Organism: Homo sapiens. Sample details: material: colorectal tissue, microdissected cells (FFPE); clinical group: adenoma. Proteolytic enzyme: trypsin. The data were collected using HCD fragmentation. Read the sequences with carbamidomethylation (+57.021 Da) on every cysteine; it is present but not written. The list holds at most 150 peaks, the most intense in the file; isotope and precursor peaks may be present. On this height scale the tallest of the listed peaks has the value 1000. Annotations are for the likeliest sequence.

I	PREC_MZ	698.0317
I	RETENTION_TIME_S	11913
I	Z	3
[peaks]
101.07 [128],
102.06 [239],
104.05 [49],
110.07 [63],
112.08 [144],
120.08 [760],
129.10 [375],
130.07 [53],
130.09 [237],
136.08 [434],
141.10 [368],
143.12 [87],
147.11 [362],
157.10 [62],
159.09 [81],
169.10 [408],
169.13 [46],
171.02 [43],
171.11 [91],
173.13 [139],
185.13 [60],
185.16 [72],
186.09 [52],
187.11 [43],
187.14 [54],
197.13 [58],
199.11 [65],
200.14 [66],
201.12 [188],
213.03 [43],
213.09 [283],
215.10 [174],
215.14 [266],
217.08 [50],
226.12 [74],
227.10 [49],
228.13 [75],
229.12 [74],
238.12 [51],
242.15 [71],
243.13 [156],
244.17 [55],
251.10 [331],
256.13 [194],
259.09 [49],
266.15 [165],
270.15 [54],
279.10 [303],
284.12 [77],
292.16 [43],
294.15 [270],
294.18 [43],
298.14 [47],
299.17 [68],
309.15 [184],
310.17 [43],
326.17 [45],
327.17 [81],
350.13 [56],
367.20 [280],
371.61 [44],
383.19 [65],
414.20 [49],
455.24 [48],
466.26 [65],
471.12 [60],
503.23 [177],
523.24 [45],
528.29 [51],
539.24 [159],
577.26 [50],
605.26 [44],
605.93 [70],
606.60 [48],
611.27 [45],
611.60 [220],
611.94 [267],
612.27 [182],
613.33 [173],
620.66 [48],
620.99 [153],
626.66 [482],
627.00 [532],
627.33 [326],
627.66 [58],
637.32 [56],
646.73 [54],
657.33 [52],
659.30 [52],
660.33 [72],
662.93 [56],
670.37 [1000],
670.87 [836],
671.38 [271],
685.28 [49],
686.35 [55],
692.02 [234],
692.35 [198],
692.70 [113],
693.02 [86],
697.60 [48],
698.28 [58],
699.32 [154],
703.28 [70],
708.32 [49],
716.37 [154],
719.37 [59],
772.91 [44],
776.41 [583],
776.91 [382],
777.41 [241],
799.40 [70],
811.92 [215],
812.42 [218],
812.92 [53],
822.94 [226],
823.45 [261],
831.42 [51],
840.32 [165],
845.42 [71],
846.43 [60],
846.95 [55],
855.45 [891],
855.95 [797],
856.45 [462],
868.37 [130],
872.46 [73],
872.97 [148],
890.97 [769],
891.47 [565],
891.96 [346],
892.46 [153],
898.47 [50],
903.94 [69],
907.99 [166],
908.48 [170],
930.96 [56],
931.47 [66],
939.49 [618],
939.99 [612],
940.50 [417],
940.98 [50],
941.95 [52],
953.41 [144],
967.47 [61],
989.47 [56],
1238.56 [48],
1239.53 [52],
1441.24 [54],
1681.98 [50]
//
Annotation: {"147.11": "y1 +K", "310.17": "y2 +Y", "367.20": "y3 +G", "466.26": "y4 +V", "613.33": "y5 +F", "799.40": "y7 +AD", "898.47": "y8 +V", "670.37": "y12 2+", "776.41": "y14 2+ +PD", "811.92": "y15 2+ +A", "855.45": "y16 2+ +S", "890.97": "y17 2+ +A", "939.49": "y18 2+ +P", "626.66": "y18 3+", "215.10": "b2 +(+42.01)-AT", "383.19": "b4 +PA", "129.10": "y1-H2O", "130.09": "y1-NH3", "292.16": "y2-H2O", "719.37": "y13-NH3 2+", "846.95": "y16-NH3 2+", "294.15": "b3-H2O", "187.11": "a2", "692.02": "precursor-H2O 3+", "141.10": "internal PA-CO", "143.12": "internal VA-CO", "157.10": "internal VG", "169.10": "internal PA", "171.11": "internal VA", "185.13": "internal AL", "199.11": "internal TP", "213.09": "internal PD", "217.08": "internal DT", "238.12": "internal PAS-H2O", "256.13": "internal PAS", "270.15": "internal TPA", "284.12": "internal APD", "327.17": "internal PASA", "539.24": "internal PASAPD", "120.08": "F immonium", "136.08": "Y immonium", "627.00": "y18 3+ isotope", "627.33": "y18 3+ 2nd isotope", "627.66": "y18 3+ 3rd isotope", "670.87": "y12 2+ isotope", "671.38": "y12 2+ 2nd isotope", "692.35": "precursor-H2O 3+ isotope", "776.91": "y14 2+ isotope", "777.41": "y14 2+ 2nd isotope", "812.42": "y15 2+ isotope", "812.92": "y15 2+ 2nd isotope", "855.95": "y16 2+ isotope", "856.45": "y16 2+ 2nd isotope", "891.47": "y17 2+ isotope", "891.96": "y17 2+ 2nd isotope", "892.46": "y17 2+ 3rd isotope", "939.99": "y18 2+ isotope", "940.50": "y18 2+ 2nd isotope"}
Match: (+42.01)-ATPASAPDTRALVADFVGYK (confidence 99%)
Modifications: acetylation on the N-terminus
Chemical formula: C94H146N24O30
Error: +4.6 ppm
Intensity explained: 66%
Bonds covered: 13 of 19
Organism: Homo sapiens
Neutral mass: 2091.073 Da